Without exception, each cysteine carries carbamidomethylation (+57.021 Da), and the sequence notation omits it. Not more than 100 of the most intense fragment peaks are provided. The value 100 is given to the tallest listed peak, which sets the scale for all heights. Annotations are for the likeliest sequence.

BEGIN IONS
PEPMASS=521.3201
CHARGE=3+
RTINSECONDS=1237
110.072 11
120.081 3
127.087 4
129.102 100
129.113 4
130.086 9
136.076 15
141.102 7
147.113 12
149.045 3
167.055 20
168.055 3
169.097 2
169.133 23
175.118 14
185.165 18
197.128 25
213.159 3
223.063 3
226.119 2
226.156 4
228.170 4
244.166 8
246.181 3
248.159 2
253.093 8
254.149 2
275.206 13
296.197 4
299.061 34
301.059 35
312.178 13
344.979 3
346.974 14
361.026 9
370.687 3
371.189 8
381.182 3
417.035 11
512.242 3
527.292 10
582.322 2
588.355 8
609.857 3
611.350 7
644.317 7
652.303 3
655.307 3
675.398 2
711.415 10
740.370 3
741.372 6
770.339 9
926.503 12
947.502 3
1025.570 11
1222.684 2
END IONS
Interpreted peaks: {"y1": 147.113, "y2": 275.206, "y4": 527.292, "y6": 711.415, "y8": 926.503, "y9": 1025.570, "y11++": 611.350, "y12++": 675.398, "b2": 213.159, "y1-H2O": 129.102, "y1-NH3": 130.086, "y5-NH3++": 312.178, "a2": 185.165, "int PVV": 296.197, "int PVVSQA": 582.322, "imm H": 110.072}
Proposed peptide: IVKPVVSQAIHDKK
Estimated probability: 0.99
Not ruled out: none close
Mods: none | Theoretical neutral mass: 1560.9352 Da | Intensity explained: 42% | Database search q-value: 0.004 | Residues whose order the peaks leave open: I1-V2, P4-V5, S7-Q8, A9-I10, H11-D12

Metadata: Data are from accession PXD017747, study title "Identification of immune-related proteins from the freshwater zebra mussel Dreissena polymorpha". The sample material stems from Dreissena polymorpha. Digestion enzyme: trypsin. Spectra from Q Exactive HF.